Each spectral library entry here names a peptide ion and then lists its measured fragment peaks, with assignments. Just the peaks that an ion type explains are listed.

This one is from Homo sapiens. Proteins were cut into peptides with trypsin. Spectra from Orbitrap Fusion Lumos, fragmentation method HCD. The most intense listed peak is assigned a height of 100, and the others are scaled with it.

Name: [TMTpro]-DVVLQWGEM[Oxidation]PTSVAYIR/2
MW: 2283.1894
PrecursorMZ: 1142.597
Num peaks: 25
175.119 5 y1
305.214 8 intact tag
420.242 28 b1
491.313 7 a2
519.310 29 b2
522.301 8 y4
590.384 6 a3
618.378 33 b3
708.402 6 y6
731.462 32 b4
859.520 33 b5
906.504 13 y8
989.541 16 y9-CH4SO
1045.596 7 b6
1110.602 100 precursor-CH4SO++
1175.603 21 y11-CH4SO
1231.659 18 b8
1314.706 7 b9-CH4SO
1361.683 22 b9-NH3
1425.685 7 y12
1489.744 28 y13-CH4SO
1553.737 6 y13
1602.823 19 y14-CH4SO
1701.885 11 y15-CH4SO
1800.961 14 y16-CH4SO
Probability: 99%

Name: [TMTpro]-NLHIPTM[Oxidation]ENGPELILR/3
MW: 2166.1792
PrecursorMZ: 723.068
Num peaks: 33
110.071 47 imm H
171.113 5 int. PT-CO
175.119 14 y1
199.107 4 int. PT
288.203 6 y2
305.214 4 intact tag
335.204 66 b3++
391.261 3 a1
391.746 8 b4++
401.287 7 y3
419.258 17 b1
504.346 10 a2
514.371 9 y4
532.341 100 b2
641.406 23 a3
661.359 13 y12-CH4SO++
669.401 98 b3
693.358 10 y12++
693.859 13 y12++ isotope
740.466 15 y6
754.489 13 a4
782.484 29 b4
797.486 24 y7
911.529 19 y8
1040.573 22 y9
1123.609 13 y10-CH4SO
1187.608 8 y10
1224.657 9 y11-CH4SO
1321.709 61 y12-CH4SO
1322.712 65 y12-CH4SO isotope
1367.704 4 y12-H2O
1385.707 24 y12
1386.710 35 y12 isotope
Probability: 99%